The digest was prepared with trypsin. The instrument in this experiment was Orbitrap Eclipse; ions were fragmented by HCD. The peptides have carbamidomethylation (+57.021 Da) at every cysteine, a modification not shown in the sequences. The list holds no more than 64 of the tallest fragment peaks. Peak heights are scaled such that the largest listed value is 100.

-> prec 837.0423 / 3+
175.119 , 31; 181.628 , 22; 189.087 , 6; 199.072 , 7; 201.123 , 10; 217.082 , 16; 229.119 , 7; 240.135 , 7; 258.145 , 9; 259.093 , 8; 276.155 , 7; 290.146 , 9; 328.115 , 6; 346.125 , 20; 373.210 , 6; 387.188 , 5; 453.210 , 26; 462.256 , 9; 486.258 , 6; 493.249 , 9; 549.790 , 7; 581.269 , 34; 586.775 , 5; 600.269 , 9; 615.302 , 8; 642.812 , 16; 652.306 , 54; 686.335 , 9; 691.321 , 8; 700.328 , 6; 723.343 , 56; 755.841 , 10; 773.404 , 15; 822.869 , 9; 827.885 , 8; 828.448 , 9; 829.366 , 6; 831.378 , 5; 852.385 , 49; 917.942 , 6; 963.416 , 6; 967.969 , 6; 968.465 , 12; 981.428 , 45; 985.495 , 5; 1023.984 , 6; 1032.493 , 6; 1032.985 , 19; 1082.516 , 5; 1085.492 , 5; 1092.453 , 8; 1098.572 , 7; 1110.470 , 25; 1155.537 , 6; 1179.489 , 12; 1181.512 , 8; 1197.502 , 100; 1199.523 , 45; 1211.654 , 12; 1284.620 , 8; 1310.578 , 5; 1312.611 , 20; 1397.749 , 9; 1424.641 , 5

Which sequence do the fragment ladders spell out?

Converting the precursor at m/z 837.0423 (3+) to neutral mass gives 2508.105 Da.

y series from the C-terminal end, starting value H2O + H+ (19.018):
y1 175.119: +156.101 = R
y2 290.146: +115.027 = D
y3 453.210: +163.064 = Y
y4 581.269: +128.059 = Q
y5 652.306: +71.037 = A
y6 723.343: +71.037 = A
y7 852.385: +129.042 = E
y8 981.428: +129.043 = E
y9 1110.470: +129.042 = E
y10 1197.502: +87.032 = S
y11 1310.578: +113.076 = L/I
Last y ion to MH+: 1198.53 = a gap, left open

Beginning at a proton (1.007), read the b ions from the N-terminus:
b2 229.119: +228.112 = maybe D + L/I, or E + V, or M + P; order not shown
b4 486.258: +257.139 = maybe E + K, or R + T; order not shown
b5 615.302: +129.044 = E
b6 686.335: +71.033 = A
b? 1085.492: +399.157 = a gap, left open
b? 1199.523: +114.031 = possibly N, or G + G
b? 1312.611: +113.088 = L/I

Putting the steps together: [gap 228.112][gap 257.139]EA[gap 399.157][gap 114.031]LSEEEAAQYDR. This is not a full sequence. L stands for leucine or isoleucine, which have the same mass.

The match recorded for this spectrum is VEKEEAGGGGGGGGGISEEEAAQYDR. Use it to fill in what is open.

- VE: calculated 228.111, observed 228.112
- KE: calculated 257.138, observed 257.139
- GGGGGGG: calculated 399.150, observed 399.157
- GG: calculated 114.043, observed 114.031
Its calculated mass is 2508.100 Da, and the precursor gives 2508.105.

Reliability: very strong
Matched peaks:
175.12  y1
189.09  int SE-CO
199.07  int SE-H2O
201.12  a2
217.08  int SE
229.12  b2
240.14  int EK-H2O
258.15  int EK
259.09  int EE
290.15  y2
328.12  int SEE-H2O
346.13  int SEE
387.19  int EKE
453.21  y3
486.26  b4
581.27  y4
600.27  b15++
615.30  b5
652.31  y5
686.34  b6
691.32  b17-H2O++
700.33  b17++
723.34  y6
755.84  b18-H2O++
829.37  b19++
852.39  y7
963.42  y8-H2O
981.43  y8
1085.49  b13
1092.45  y9-H2O
1110.47  y9
1179.49  y10-H2O
1181.51  b15-H2O
1197.50  y10
1199.52  b15
1284.62  a16
1310.58  y11
1312.61  b16
1424.64  y13